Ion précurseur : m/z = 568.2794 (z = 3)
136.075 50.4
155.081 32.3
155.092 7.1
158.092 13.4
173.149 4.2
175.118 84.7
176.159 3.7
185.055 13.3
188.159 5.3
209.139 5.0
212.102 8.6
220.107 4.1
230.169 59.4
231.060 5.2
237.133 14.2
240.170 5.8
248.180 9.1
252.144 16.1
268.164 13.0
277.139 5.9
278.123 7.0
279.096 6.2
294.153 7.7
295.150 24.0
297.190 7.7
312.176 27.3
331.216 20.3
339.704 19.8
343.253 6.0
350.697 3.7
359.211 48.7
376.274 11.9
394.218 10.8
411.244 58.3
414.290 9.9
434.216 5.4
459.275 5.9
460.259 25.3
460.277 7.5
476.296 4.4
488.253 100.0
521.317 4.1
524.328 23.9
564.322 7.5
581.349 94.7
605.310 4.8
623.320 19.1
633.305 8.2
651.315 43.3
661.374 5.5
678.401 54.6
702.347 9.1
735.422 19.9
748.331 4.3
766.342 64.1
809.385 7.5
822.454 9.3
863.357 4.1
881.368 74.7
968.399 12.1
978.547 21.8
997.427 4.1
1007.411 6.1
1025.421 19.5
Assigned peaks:
* 175.118 = y1
* 312.176 = y2
* 411.244 = y3
* 524.328 = y4
* 581.349 = y5
* 678.401 = y6
* 339.704 = y6++
* 735.422 = y7
* 822.454 = y8
* 359.211 = b1
* 488.253 = b2
* 651.315 = b3
* 766.342 = b4
* 881.368 = b5
* 968.399 = b6
* 1025.421 = b7
* 158.092 = y1-NH3
* 295.150 = y2-NH3
* 394.218 = y3-NH3
* 564.322 = y5-NH3
* 661.374 = y6-NH3
* 633.305 = b3-H2O
* 748.331 = b4-H2O
* 863.357 = b5-H2O
* 1007.411 = b7-H2O
* 331.216 = a1
* 460.259 = a2
* 623.320 = a3
* 997.427 = a7
* 155.081 = internal GP
* 209.139 = internal VH-CO
* 212.102 = internal GPG
* 231.060 = internal DD
* 237.133 = internal VH
* 268.164 = internal PGI
* 279.096 = internal YD
* 136.075 = immonium Y
* 230.169 = tag ion
First choice: [+229.1629]-EEYDDSGPGIVHR
Confidence: medium

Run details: The digest was prepared with trypsin. Instrument used: Q Exactive HF. Charge deconvolution was applied to those fragments whose charge was readable.